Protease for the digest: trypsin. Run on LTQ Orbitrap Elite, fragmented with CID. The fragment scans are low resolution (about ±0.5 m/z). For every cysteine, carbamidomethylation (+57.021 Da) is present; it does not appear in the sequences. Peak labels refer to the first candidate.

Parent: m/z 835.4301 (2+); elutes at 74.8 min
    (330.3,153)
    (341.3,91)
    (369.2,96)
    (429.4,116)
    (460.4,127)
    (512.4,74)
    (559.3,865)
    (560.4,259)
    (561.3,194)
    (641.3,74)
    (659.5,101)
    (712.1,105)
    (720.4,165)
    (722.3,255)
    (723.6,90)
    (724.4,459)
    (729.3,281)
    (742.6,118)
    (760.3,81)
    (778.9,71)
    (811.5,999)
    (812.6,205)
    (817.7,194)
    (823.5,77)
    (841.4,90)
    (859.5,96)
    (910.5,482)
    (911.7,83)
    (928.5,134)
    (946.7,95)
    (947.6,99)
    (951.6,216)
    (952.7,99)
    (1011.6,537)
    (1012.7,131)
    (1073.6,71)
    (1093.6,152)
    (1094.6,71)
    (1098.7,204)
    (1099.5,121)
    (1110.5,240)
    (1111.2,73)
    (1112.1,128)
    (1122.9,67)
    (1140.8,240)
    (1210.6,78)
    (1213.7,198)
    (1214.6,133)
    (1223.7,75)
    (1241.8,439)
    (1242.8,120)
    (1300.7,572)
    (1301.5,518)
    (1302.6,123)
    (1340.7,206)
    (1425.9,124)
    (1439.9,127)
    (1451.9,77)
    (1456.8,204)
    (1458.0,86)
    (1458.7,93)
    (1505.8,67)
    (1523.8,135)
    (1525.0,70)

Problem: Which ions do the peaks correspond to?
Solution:
460.4  y4
724.4  y6
811.5  y7
910.5  y8
1011.6  y9
1140.8  y10
1241.8  y11
1340.7  y12
1439.9  y13
720.4  y13^2+
330.3  b3
429.4  b4
760.3  b7
859.5  b8
1210.6  b11
1523.8  b14
1223.7  y11-18
512.4  b5-18
641.3  b6-18
841.4  b8-18
928.5  b9-18
1505.8  b14-18
812.6  y7 13C
911.7  y8 13C
1012.7  y9 13C
1242.8  y11 13C
1525.0  b14 13C

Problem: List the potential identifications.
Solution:
#1 TEVVTETVSYTDVVK (confidence 0.99)

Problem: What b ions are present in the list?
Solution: b3, b4, b7, b8, b11 and b14.

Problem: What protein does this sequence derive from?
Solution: Spore coat protein E (HNR31_003393, A0A7V9Z9J1), residues 74 to 88.

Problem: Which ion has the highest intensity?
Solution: For m/z 811.5, the assignment is y7: the last 7 residues (SYTDVVK), charge 1+.

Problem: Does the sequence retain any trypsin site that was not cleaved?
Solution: No.